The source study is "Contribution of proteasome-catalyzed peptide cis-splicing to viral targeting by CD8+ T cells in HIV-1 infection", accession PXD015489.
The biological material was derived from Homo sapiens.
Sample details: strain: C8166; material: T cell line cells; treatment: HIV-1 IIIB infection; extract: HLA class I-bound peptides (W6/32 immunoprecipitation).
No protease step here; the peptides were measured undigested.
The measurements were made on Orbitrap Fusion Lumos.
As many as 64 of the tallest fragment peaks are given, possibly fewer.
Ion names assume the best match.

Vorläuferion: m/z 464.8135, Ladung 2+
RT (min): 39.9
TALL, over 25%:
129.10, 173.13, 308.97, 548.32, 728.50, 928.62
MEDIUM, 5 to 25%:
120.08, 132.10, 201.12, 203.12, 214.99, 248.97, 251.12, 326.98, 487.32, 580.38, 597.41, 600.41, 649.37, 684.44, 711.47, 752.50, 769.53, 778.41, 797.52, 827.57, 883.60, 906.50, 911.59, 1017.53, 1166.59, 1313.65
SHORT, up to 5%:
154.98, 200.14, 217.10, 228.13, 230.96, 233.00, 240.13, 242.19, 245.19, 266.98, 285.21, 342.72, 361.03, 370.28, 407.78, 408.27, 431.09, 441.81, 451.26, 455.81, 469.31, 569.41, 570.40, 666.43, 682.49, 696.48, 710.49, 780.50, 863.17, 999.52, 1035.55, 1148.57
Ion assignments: 132.10 (y1); 173.13 (a2); 201.12 (b2); 245.19 (y2); 342.72 (b6(2+)); 370.28 (internal-KLK); 455.81 (prec-H2O(2+)); 469.31 (y4-H2O); 487.32 (y4); 570.40 (b5); 600.41 (y5); 666.43 (b6-H2O); 684.44 (b6); 711.47 (y6-NH3); 728.50 (y6); 769.53 (a7); 780.50 (b7-NH3); 797.52 (b7); 827.57 (y7); 928.62 (prec)
Proposed peptide: TVKLKNLL, very high, 99%
Monoisotopic mass: 927.6117 Da | Cleavages seen: 7 of 7 | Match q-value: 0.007 | Protein match: UDP-N-acetylglucosamine transporter TMEM241 (TMEM241, Q24JQ0) | Protein positions: 235-242 | Stretches of unproven order: none